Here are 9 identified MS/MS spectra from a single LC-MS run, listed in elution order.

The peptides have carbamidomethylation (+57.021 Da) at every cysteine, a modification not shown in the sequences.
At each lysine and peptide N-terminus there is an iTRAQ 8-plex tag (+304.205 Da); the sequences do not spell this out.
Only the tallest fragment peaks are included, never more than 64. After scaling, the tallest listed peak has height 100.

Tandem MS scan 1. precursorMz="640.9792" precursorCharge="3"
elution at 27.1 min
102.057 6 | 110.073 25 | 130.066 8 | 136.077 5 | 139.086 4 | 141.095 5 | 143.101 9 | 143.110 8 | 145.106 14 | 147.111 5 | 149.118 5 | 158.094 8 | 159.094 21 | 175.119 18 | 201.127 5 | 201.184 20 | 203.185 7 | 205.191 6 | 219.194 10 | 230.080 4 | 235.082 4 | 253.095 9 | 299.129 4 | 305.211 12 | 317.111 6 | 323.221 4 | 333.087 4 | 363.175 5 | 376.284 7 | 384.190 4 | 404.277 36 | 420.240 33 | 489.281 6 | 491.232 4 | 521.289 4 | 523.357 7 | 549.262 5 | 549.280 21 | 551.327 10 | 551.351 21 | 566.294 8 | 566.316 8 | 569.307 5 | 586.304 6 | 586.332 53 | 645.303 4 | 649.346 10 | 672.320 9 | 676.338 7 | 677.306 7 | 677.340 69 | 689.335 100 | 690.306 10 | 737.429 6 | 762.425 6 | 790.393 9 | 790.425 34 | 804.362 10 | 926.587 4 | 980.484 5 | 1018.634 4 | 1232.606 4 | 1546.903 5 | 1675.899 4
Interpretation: VFWENHDPTQGMR
Reliability: very high
Ions assigned: 110.073 is imm(H), 158.094 is y1-17, 159.094 is imm(W), 175.119 is y1, 305.211 is whole tag, 363.175 is y3, 376.284 is a1, 404.277 is b1, 491.232 is y4, 523.357 is a2, 551.351 is b2, 672.320 is y6-17, 689.335 is y6, 737.429 is b3, 804.362 is y7, 1232.606 is b7

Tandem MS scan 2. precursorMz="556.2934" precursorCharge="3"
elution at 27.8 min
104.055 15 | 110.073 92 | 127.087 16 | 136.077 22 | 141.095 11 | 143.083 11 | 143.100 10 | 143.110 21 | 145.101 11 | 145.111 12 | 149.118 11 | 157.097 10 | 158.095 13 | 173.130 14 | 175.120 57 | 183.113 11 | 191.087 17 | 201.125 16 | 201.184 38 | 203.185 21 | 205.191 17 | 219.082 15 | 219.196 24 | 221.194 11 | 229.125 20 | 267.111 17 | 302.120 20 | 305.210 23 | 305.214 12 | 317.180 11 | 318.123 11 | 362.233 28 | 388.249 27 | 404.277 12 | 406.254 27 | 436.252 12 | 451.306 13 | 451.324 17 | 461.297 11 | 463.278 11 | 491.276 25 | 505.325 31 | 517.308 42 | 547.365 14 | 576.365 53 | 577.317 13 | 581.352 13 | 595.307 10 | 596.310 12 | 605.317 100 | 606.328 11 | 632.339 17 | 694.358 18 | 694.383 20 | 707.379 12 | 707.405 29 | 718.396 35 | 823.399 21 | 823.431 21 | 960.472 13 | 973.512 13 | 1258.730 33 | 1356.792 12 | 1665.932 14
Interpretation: TVAMHEVFLCR
Reliability: very high
Ions assigned: 104.055 is imm(M), 110.073 is imm(H), 158.095 is y1-17, 175.120 is y1, 305.214 is whole tag, 318.123 is y2-17, 406.254 is b1, 505.325 is b2, 576.365 is b3, 595.307 is y4, 694.358 is y5, 707.405 is b4, 823.399 is y6, 960.472 is y7, 973.512 is b6

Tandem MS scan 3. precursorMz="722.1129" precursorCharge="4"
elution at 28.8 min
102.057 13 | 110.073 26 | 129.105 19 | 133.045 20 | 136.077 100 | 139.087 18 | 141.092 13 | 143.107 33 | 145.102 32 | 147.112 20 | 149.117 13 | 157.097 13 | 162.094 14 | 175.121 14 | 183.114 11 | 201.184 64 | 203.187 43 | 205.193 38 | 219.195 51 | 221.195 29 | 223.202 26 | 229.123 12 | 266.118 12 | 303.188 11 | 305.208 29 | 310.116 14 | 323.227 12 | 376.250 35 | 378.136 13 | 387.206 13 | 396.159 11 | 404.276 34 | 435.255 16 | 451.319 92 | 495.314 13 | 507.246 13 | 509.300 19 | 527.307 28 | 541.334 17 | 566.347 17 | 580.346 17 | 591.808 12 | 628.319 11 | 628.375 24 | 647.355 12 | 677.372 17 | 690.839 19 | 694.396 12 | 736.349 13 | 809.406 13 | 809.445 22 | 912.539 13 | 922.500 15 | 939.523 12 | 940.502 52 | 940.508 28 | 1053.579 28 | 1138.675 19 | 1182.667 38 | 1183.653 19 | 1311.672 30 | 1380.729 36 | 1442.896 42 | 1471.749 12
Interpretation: VHSPSGALEECYVTEIDQDK
Reliability: very high
Ions assigned: 110.073 is imm(H), 136.077 is imm(Y), 305.208 is whole tag, 404.276 is b1, 451.319 is y1, 527.307 is b8^2, 541.334 is b2, 566.347 is y2, 591.808 is b9^2, 628.375 is b3, 677.372 is y3-17, 694.396 is y3, 736.349 is b11^2, 809.445 is y4, 922.500 is y5, 940.508 is b7, 1053.579 is b8, 1311.672 is b10

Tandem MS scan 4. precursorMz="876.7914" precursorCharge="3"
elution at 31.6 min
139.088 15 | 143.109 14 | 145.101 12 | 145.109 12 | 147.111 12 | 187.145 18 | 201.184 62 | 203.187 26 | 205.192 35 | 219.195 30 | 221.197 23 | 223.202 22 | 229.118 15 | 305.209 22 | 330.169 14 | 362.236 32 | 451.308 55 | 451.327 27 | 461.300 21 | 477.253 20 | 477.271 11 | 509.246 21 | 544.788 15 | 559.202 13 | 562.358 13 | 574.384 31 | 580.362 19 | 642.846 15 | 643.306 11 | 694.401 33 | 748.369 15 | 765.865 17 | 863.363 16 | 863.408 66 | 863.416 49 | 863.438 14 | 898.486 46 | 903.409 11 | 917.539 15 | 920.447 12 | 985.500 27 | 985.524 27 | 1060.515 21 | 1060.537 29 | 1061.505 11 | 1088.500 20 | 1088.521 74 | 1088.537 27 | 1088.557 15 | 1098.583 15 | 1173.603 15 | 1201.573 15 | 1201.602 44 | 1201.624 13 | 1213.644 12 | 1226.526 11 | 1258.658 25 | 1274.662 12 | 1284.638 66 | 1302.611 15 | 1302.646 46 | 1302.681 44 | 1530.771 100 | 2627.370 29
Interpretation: GDRDDGPAITIDLSGFNEK
Reliability: very high
Ions assigned: 305.209 is whole tag, 362.236 is b1, 451.327 is y1, 477.253 is b2, 509.246 is b7^2, 562.358 is y2-18, 580.362 is y2, 694.401 is y3, 863.416 is b5, 898.486 is y5, 903.409 is b6-17, 920.447 is b6, 985.524 is y6, 1060.537 is a8, 1088.521 is b8, 1201.602 is b9, 1213.644 is y8, 1274.662 is a10, 1284.638 is b10-18, 1302.646 is b10, 1530.771 is b12

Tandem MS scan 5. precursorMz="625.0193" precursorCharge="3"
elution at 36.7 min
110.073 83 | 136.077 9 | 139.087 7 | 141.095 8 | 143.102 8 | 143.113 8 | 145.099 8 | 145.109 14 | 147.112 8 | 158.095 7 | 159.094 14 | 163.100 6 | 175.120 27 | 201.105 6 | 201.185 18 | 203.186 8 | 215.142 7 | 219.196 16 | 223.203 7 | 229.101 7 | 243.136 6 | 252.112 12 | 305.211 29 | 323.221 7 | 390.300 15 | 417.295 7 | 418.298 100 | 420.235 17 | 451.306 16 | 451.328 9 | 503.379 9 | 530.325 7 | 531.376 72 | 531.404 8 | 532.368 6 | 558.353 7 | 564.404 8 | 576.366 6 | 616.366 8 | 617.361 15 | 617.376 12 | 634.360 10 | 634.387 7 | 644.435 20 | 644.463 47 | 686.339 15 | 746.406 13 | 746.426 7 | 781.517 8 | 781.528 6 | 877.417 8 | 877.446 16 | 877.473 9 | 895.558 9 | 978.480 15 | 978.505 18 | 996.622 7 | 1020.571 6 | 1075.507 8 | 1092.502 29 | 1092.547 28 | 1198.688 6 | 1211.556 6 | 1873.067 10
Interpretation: IILHNTMESLLER
Reliability: very high
Ions assigned: 110.073 is imm(H), 158.095 is y1-17, 175.120 is y1, 243.136 is int(LE), 305.211 is whole tag, 390.300 is a1, 418.298 is b1, 503.379 is a2, 530.325 is y4, 531.376 is b2, 617.361 is y5, 644.463 is b3, 746.406 is y6, 781.528 is b4, 877.446 is y7, 895.558 is b5, 978.505 is y8, 996.622 is b6, 1075.507 is y9-17, 1092.547 is y9, 1873.067 is precursor

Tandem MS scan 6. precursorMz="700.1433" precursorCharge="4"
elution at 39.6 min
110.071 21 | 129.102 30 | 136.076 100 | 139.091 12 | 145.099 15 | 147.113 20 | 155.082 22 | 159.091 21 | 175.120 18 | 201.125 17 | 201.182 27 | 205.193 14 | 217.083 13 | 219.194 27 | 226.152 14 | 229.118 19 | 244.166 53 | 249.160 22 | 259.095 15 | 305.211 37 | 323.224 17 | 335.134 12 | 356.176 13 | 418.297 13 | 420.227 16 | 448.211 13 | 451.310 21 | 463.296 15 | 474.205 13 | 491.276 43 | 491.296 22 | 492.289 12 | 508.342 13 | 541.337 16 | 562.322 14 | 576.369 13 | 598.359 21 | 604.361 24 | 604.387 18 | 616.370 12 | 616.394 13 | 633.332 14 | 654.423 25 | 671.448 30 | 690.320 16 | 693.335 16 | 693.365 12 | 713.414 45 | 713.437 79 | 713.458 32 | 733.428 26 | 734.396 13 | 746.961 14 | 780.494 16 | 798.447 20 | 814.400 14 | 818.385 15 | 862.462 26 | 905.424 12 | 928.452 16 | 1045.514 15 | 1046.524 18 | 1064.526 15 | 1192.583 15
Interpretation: WIEENSELSFLKPGILTGR
Reliability: very high
Ions assigned: 159.091 is imm(W), 175.120 is y1, 463.296 is a1, 491.296 is b1, 541.337 is y5-18, 598.359 is y6-18, 604.387 is b2, 616.370 is y6, 713.437 is y7, 733.428 is b3, 746.961 is y11^2, 780.494 is int(SFLK), 862.462 is b4, 1045.514 is b6-18, 1046.524 is b6-17, 1192.583 is b7

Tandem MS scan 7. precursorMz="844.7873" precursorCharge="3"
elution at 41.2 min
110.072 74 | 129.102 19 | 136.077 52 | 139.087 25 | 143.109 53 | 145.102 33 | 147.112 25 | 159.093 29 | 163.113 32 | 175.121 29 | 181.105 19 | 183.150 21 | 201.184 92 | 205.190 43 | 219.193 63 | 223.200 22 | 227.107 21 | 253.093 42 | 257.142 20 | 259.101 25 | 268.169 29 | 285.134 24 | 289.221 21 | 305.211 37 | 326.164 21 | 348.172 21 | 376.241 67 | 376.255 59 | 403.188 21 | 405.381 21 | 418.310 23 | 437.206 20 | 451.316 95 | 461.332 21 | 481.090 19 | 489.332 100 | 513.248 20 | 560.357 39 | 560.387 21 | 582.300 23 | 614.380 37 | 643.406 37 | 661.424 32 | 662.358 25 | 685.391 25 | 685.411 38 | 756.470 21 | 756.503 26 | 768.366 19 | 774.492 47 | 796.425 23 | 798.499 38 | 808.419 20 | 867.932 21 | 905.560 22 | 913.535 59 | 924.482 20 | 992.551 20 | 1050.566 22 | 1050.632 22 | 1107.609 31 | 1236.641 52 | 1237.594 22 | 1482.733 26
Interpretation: AIATLMSDEVFHDIAYK
Reliability: very high
Ions assigned: 110.072 is imm(H), 136.077 is imm(Y), 253.093 is int(HD), 285.134 is int(FH), 305.211 is whole tag, 376.255 is b1, 451.316 is y1, 461.332 is a2, 489.332 is b2, 513.248 is int(EVFH), 614.380 is y2, 643.406 is b4-18, 661.424 is b4, 685.411 is y3, 756.503 is b5-18, 774.492 is b5, 798.499 is y4, 867.932 is b13^2, 905.560 is b6, 913.535 is y5, 924.482 is b14^2, 1107.609 is b8, 1236.641 is b9

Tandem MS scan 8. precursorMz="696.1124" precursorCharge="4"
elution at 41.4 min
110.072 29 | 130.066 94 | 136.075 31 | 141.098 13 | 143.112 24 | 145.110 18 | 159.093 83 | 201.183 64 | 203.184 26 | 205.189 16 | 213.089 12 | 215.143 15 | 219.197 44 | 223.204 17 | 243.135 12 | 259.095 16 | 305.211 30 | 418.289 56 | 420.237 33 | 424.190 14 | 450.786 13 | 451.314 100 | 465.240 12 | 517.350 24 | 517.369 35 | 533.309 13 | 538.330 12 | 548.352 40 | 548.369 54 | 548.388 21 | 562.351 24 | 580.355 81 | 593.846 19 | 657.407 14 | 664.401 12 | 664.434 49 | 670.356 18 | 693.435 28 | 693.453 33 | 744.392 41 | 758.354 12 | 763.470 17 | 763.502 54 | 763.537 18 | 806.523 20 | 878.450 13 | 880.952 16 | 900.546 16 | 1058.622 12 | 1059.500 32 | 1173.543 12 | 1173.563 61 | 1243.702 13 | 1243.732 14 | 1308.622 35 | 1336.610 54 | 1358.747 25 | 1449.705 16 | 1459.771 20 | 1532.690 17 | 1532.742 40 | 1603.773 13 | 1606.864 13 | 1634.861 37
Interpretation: DLHEEMNYITAIIEEQPK
Reliability: high
Ions assigned: 110.072 is imm(H), 136.075 is imm(Y), 305.211 is whole tag, 420.237 is b1, 451.314 is y1, 548.369 is y2, 1059.500 is b6, 1173.543 is b7, 1336.610 is b8, 1449.705 is b9, 1532.742 is b10-18, 1603.773 is b11-18

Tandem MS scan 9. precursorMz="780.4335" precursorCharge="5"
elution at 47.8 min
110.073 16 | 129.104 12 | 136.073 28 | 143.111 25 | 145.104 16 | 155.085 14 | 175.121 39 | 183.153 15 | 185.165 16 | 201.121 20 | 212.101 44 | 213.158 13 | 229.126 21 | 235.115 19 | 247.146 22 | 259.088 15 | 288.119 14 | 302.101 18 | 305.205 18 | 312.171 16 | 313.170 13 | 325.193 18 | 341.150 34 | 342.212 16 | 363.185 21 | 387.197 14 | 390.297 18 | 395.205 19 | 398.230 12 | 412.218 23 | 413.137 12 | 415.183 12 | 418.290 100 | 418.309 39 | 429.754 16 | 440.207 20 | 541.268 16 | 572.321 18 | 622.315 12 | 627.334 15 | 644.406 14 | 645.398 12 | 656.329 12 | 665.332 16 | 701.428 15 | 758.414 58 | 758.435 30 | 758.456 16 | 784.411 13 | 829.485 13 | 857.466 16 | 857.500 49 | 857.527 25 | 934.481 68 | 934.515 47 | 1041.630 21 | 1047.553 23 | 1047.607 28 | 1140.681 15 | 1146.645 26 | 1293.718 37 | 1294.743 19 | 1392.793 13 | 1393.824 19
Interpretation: LPENVIAVPNLSEAVQDADLLVFVIPHQFIHR
Reliability: high
Ions assigned: 110.073 is imm(H), 175.121 is y1, 288.119 is int(SEA), 312.171 is y7^3, 390.297 is a1, 412.218 is int(PNLS), 415.183 is int(DADL), 418.290 is b1, 572.321 is y4, 758.435 is b4, 857.500 is b5, 934.515 is y7, 1041.630 is b7, 1140.681 is b8, 1146.645 is y9, 1293.718 is y10, 1392.793 is y11

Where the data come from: The sample was taken from Felis catus. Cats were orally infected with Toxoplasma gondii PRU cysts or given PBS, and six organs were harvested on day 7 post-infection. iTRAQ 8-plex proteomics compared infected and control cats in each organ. Cleaved with trypsin. The mass spectrometer was TripleTOF 5600.